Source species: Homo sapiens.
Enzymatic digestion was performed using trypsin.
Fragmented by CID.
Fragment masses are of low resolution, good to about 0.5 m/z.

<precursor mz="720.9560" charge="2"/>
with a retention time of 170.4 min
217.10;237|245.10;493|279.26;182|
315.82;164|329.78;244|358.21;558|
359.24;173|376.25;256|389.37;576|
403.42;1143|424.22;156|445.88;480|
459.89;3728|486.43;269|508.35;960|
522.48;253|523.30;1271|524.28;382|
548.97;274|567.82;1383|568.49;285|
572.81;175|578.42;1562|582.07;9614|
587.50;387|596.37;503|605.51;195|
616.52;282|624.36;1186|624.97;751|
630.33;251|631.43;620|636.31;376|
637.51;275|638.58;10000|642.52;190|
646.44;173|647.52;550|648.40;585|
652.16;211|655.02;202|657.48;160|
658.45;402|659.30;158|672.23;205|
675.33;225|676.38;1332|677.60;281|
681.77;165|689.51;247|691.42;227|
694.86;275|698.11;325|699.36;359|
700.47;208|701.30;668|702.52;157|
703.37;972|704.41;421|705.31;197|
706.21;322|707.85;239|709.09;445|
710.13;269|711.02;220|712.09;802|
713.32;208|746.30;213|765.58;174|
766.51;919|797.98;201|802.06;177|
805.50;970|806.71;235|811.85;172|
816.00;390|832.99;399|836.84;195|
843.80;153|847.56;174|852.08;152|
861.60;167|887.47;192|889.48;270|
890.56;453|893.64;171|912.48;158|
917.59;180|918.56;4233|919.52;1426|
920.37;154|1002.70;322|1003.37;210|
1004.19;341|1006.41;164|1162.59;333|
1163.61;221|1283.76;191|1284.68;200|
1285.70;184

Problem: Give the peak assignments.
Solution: 523.30 (y4) | 636.31 (y5 +L) | 587.50 (b1 +[TMT6plex]-K[TMT6plex]) | 658.45 (b2 +A) | 805.50 (b3 +F) | 918.56 (b4 +L) | 459.89 (b4^2) | 508.35 (b5^2 +P) | 1162.59 (b6 +F) | 582.07 (b6^2) | 638.58 (b7^2 +L) | 630.33 (a2) | 712.09 (precursor-18^2) | 524.28 (y4+i) | 659.30 (b2+i) | 919.52 (b4+i) | 1163.61 (b6+i)

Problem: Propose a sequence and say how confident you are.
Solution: [TMT6plex]-K[TMT6plex]AFLPFLF
Confidence: near certain, 98%

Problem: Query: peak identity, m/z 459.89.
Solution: The ion b4^2 gives the peak at m/z 459.89; it corresponds to the first 4 residues (KAFL), charge 2+.

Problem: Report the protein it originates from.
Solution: Polyprenal reductase (SRD5A3, Q9H8P0), residues 311 to 318.